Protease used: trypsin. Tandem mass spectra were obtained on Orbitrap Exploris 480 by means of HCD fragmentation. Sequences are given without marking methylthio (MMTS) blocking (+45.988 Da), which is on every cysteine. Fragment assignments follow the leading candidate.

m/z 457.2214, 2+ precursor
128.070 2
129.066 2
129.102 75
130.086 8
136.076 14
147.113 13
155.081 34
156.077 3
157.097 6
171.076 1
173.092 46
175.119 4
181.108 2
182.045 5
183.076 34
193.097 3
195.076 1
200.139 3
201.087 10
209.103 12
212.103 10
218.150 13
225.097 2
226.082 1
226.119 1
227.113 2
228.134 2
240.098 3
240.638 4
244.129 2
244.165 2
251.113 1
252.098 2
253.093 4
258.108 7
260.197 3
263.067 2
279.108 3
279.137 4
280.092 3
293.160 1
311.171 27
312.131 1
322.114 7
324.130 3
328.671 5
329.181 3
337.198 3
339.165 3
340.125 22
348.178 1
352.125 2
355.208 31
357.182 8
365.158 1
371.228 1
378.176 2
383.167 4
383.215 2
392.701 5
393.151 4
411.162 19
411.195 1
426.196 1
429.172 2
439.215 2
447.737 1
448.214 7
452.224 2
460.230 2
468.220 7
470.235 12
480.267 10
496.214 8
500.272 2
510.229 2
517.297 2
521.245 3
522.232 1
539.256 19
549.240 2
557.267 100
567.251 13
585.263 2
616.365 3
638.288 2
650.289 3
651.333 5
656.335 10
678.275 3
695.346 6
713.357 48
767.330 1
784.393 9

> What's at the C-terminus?
The residue is lysine (K).

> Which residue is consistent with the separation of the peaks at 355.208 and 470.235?
Observed 115.027, residue mass 115.027, matched to aspartate (D).

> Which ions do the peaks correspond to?
129.066: AG internal; 129.102: y1-H2O; 130.086: y1-NH3; 147.113: y1; 157.097: GV internal; 173.092: a2; 181.108: HA-CO internal; 183.076: b2-H2O; 200.139: y2-H2O; 201.087: b2; 209.103: HA internal; 218.150: y2; 225.097: DH-CO internal; 226.119: GVS-H2O internal; 228.134: AGV internal; 240.098: b3-H2O; 244.129: GVS internal; 253.093: DH internal; 258.108: b3; 279.137: y5++; 322.114: SDH-H2O internal; 324.130: DHA internal; 328.671: y6++; 337.198: y3-H2O; 339.165: b4-H2O; 340.125: SDH internal; 348.178: y7-H2O++; 355.208: y3; 392.701: y8++; 411.162: SDHA internal; 426.196: b5-H2O; 448.214: precursor-H2O++; 452.224: y4-H2O; 470.235: y4; 539.256: y5-H2O; 557.267: y5; 656.335: y6; 695.346: y7-H2O; 713.357: y7; 767.330: b8; 784.393: y8

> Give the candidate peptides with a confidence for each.
EAGVSDHAK
How sure: 0.99

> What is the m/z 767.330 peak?
The peak at m/z 767.330 is the ion b8, which here means the first 8 residues (EAGVSDHA), charge 1+.